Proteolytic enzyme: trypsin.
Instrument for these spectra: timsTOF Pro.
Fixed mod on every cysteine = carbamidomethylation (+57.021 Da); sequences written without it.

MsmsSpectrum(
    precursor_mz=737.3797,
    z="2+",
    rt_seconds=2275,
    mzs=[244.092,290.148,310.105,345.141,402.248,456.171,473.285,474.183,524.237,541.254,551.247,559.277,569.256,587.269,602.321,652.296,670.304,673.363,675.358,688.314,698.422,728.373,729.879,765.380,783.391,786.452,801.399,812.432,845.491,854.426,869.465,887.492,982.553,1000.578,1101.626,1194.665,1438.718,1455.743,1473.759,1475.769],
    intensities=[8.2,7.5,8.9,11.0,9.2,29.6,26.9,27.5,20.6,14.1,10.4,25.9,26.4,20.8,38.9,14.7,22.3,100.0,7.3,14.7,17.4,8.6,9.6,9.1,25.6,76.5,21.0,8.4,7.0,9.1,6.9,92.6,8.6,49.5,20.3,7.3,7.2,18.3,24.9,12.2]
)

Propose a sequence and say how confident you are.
{"AGDETLTLAEALNR": 0.99}

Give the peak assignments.
673.363 → y6
887.492 → y8
786.452 → y7
1000.578 → y9
602.321 → y5
456.171 → b5-H2O
474.183 → b5
473.285 → y4
569.256 → b6-H2O
783.391 → b8-H2O
1473.759 → precursor
670.304 → b7-H2O
801.399 → b8
587.269 → b6
1101.626 → y10
688.314 → b7
402.248 → y3
854.426 → b9-H2O
728.373 → precursor-H2O++
244.092 → b3
Probably mixed in: AFAEGQLAPHSADWDENKHFPVDVLR (4+, m/z 738.11): b3 290.148, y6 698.422, y7 845.491, y8 982.553